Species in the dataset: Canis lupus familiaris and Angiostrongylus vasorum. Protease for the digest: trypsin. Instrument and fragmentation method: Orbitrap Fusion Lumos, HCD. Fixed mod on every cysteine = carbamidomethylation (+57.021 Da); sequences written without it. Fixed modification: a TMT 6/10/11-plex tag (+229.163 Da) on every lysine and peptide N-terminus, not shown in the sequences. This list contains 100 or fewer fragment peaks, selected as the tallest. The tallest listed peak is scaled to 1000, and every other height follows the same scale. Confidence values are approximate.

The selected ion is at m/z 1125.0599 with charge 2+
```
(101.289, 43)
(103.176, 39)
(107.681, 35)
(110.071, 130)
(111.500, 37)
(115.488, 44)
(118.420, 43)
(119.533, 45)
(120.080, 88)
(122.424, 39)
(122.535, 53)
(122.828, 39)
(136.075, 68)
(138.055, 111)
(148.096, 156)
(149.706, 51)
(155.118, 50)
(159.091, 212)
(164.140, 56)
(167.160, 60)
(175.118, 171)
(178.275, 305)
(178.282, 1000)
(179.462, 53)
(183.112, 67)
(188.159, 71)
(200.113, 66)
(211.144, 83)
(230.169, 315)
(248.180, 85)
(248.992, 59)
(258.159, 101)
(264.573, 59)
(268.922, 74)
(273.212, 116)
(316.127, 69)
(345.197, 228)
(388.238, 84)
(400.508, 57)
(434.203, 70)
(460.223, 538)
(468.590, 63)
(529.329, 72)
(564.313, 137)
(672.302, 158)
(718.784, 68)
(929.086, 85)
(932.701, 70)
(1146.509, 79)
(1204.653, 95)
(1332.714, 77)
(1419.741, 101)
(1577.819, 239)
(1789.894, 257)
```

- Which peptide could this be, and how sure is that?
  DDPDASSQTVTPLELFER (99%)

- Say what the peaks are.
  F immonium (120.080), y1 (175.118), tag ion (230.169), b1 (345.197), y3-NH3 (434.203), b2 (460.223), y4 (564.313), b4 (672.302), b9 (1146.509), y10 (1204.653), y11 (1332.714), y12 (1419.741), y14 (1577.819), y16 (1789.894)

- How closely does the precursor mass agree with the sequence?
  Error in ppm: -0.4 (calculated m/z 1125.0604).